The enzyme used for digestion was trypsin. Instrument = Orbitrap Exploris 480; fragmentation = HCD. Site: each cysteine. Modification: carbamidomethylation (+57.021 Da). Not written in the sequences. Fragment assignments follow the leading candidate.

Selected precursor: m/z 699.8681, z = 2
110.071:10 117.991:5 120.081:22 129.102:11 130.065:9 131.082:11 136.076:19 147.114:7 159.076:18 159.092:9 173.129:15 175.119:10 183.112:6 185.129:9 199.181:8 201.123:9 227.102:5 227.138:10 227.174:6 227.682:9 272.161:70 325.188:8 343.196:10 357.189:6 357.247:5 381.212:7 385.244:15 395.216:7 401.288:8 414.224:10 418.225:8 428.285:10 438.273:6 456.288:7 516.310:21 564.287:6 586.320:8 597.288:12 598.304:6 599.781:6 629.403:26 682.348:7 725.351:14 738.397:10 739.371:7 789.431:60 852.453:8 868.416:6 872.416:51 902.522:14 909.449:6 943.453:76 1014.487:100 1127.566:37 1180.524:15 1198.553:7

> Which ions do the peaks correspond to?
147.114 → y1
381.212 → y3
597.288 → y5
725.351 → y6
872.416 → y7
943.453 → y8
1014.487 → y9
1127.566 → y10
564.287 → y10++
159.076 → b2
272.161 → b3
385.244 → b4
456.288 → b5
129.102 → y1-H2O
438.273 → b5-H2O
131.082 → a2
357.247 → a4
428.285 → a5
185.129 → AL internal
199.181 → LL-CO internal
227.174 → LL internal
120.081 → imm(F)

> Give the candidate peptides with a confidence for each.
#1 SALLAAFQSESFK	0.99

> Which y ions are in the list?
y1, y3, y5, y6, y7, y8, y9 and y10.

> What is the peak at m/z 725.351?
m/z 725.351: y6, the last 6 residues (QSESFK), charge 1+.

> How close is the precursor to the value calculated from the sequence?
Error +1.8 ppm vs. calculated m/z 699.8668.